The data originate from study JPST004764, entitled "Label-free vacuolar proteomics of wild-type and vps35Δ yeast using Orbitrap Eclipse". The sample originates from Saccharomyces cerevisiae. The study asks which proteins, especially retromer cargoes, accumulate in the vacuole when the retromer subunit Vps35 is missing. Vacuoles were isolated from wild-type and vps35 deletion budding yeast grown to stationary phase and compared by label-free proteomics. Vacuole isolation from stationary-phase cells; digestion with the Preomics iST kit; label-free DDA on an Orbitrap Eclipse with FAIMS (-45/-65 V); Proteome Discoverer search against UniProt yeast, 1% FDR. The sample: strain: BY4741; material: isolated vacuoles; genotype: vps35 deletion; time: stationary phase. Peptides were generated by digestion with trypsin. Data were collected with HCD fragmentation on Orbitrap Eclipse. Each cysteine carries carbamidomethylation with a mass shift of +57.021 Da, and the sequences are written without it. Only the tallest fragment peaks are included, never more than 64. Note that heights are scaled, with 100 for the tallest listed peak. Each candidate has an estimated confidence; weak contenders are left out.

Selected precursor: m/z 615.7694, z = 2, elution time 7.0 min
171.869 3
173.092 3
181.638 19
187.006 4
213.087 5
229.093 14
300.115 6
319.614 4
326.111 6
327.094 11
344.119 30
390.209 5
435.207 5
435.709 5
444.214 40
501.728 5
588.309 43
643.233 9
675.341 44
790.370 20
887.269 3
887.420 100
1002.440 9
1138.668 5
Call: GGNDPDSPTSQR
Reliability: 99%
Modified residues: none | Elemental formula: C47H75N17O22 | Bond coverage: 6 of 11 | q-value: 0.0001 | Protein match: Monopolin complex subunit LRS4 (LRS4, Q04087) | Position in protein: 162-173 | Taxon: Saccharomyces cerevisiae | Residues the ladder does not order: G1-N3, P8-T9, S10-R12
Matched peaks:
  213.087 int DP
  229.093 b3
  326.111 b4-H2O
  327.094 b4-NH3
  344.119 b4
  390.209 y3
  435.207 y8-H2O 2+
  435.709 y8-H2O 2+ 13C
  444.214 y8 2+
  501.728 y9 2+
  588.309 y5
  643.233 b7
  675.341 y6
  790.370 y7
  887.420 y8
  1002.440 y9